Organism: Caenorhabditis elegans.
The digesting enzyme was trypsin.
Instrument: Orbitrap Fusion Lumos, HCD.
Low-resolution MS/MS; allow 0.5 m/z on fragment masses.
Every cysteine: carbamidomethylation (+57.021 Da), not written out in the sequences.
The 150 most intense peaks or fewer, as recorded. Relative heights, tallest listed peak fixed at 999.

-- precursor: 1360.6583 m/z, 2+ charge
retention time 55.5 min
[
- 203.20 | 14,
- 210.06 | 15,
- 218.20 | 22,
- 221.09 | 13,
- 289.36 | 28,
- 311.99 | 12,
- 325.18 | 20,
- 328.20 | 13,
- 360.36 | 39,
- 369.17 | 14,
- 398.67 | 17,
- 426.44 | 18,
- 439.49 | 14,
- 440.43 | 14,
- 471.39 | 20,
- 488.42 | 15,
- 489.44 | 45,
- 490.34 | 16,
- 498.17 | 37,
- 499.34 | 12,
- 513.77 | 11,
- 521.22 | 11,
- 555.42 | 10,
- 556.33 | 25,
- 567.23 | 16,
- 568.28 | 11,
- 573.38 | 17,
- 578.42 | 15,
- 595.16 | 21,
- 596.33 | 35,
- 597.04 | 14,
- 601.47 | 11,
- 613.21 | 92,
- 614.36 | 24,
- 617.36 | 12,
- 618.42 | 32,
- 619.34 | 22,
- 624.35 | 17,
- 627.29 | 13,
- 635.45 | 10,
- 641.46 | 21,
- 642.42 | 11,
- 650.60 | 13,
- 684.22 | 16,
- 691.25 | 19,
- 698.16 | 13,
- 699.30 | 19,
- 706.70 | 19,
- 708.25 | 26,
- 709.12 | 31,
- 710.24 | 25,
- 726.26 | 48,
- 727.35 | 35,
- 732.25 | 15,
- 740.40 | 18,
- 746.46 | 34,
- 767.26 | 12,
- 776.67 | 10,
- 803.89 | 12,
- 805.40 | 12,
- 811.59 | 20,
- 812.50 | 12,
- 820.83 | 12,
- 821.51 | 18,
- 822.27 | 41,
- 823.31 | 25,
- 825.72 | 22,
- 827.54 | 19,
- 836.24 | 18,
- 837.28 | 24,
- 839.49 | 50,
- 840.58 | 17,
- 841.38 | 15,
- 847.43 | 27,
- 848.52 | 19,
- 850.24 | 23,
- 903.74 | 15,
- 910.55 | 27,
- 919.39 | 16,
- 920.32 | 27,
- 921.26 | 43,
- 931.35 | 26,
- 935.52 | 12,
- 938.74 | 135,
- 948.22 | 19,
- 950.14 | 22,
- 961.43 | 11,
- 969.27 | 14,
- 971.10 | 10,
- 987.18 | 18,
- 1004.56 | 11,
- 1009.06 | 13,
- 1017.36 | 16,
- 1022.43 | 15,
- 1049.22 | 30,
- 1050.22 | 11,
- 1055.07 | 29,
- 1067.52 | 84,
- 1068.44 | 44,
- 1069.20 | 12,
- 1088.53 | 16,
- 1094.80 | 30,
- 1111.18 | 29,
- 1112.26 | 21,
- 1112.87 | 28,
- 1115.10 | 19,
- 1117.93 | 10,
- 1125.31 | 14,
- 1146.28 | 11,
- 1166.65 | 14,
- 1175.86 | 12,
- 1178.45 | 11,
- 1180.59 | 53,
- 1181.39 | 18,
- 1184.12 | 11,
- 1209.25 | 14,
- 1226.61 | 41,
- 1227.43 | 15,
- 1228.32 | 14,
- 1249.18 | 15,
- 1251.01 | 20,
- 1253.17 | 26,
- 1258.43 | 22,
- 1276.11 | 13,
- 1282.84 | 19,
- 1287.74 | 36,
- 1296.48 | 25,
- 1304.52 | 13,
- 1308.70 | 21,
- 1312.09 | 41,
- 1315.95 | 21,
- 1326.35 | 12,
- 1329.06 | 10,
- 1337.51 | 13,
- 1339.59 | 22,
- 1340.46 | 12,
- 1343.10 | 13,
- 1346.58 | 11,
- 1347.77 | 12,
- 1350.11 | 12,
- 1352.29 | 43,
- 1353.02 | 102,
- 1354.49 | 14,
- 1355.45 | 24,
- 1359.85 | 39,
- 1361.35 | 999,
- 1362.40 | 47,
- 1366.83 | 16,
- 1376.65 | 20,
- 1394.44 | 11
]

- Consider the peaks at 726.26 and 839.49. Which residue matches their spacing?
  Measured gap 113.23 versus residue mass 113.08: a match to leucine or isoleucine (L/I).

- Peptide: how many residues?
  The peptide has 24 residues.

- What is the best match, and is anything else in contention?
  [-17.0265]-QSKGNDLLVEIWQDYTTQEEAAAK
Confidence in the match: secure, 99%

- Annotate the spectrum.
  218.20 (y2); 289.36 (y3); 360.36 (y4); 489.44 (y5); 490.34 (y5 isotope); 498.17 (b5); 499.34 (b5 isotope); 596.33 (b6-17); 613.21 (b6); 614.36 (b6 isotope); 618.42 (y6); 726.26 (b7); 746.46 (y7); 811.59 (a8); 821.51 (b8-18); 839.49 (b8); 840.58 (b8 isotope); 847.43 (y8); 910.55 (a9); 938.74 (b9); 1067.52 (b10); 1068.44 (b10 isotope); 1180.59 (b11); 1181.39 (b11 isotope); 1226.61 (y11); 1227.43 (y11 isotope); 1354.49 (y12); 1366.83 (b12)

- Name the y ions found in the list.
  y2, y3, y4, y5, y6, y7, y8, y11 and y12.

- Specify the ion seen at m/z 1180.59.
  m/z 1180.59 is due to b11, that is, the first 11 residues (QSKGNDLLVEI), charge 1+.